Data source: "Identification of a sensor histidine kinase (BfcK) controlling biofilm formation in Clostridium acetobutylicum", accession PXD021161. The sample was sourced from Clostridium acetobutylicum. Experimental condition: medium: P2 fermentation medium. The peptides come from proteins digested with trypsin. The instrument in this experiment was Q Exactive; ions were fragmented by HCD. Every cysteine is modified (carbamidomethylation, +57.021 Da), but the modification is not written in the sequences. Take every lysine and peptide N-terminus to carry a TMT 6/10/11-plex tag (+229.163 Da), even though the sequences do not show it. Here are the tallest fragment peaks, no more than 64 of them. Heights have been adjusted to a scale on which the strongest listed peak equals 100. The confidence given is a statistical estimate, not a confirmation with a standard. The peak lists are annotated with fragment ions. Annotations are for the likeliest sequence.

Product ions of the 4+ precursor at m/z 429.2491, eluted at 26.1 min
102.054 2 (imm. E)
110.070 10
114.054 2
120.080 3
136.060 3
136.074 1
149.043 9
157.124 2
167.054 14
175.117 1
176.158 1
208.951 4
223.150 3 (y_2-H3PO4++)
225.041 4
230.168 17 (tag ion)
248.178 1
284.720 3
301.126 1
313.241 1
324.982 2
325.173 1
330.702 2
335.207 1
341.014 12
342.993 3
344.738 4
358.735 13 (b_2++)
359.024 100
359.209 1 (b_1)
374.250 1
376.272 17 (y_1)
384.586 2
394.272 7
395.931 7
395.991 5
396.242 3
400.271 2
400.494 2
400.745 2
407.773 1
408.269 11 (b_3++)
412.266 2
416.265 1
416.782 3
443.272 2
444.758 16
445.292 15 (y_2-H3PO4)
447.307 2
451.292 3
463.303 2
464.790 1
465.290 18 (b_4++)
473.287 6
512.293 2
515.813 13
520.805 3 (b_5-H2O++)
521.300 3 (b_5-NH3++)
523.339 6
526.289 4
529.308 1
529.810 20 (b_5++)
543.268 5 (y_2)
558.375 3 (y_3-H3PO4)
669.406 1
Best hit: EKVNELS[Phospho]K
ID confidence: firm
Formula: C64[13C]12H132N14[15N]3O24P; Error: -0.5 ppm; Intensity explained: 32%; Backbone bonds with an ion: 7 of 7; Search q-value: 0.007; Protein match: Alpha-S1-casein (CSN1S1, P02662); Location: 50-57; Taxon: Bos taurus; Order taken from the database: none